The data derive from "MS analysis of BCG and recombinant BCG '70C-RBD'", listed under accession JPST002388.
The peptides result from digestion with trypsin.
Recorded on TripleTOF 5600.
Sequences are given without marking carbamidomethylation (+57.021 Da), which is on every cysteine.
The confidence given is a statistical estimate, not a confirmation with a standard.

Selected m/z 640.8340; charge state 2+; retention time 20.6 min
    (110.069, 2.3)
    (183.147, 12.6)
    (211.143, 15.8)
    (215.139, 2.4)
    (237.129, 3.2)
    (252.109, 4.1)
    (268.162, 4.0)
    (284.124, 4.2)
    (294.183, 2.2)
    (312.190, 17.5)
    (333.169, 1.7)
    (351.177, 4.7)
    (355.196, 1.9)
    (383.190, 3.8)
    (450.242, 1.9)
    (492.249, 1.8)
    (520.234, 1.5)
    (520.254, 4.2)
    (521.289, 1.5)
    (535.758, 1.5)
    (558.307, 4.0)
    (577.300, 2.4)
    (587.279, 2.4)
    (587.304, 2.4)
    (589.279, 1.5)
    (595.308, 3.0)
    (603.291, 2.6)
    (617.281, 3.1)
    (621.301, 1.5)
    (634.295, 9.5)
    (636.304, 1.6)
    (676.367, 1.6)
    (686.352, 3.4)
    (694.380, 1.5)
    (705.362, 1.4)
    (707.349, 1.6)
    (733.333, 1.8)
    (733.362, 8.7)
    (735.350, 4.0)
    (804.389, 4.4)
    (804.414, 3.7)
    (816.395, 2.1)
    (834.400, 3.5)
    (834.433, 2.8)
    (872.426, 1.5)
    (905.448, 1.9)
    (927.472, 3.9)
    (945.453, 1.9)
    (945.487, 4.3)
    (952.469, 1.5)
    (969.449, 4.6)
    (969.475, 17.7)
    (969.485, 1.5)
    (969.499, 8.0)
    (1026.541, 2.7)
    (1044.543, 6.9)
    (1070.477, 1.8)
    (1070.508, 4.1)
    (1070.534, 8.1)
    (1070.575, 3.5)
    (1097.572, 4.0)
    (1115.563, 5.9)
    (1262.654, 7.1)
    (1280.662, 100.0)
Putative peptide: PLTPADVHNVAF [very strong, 99%]
Monoisotopic mass: 1279.6561 Da | Measured neutral mass: 1279.653 Da | Residues the ladder does not order: P1-L2, A5-D6
Ion assignments:
| m/z | ion |
|---|---|
| 110.069 | immonium H |
| 183.147 | a2 |
| 211.143 | b2 |
| 284.124 | int PAD |
| 294.183 | b3-H2O |
| 312.190 | b3 |
| 351.177 | int VHN |
| 383.190 | int PADV |
| 450.242 | y4 |
| 520.254 | int PADVH |
| 535.758 | y10++ |
| 577.300 | b6-H2O |
| 587.304 | y5 |
| 595.308 | b6 |
| 634.295 | int PADVHN |
| 676.367 | b7-H2O |
| 686.352 | y6 |
| 694.380 | b7 |
| 872.426 | y8 |
| 927.472 | b9-H2O |
| 945.487 | b9 |
| 952.469 | y9-NH3 |
| 969.475 | y9 |
| 1026.541 | b10-H2O |
| 1044.543 | b10 |
| 1070.534 | y10 |
| 1097.572 | b11-H2O |
| 1115.563 | b11 |
| 1280.662 | prec |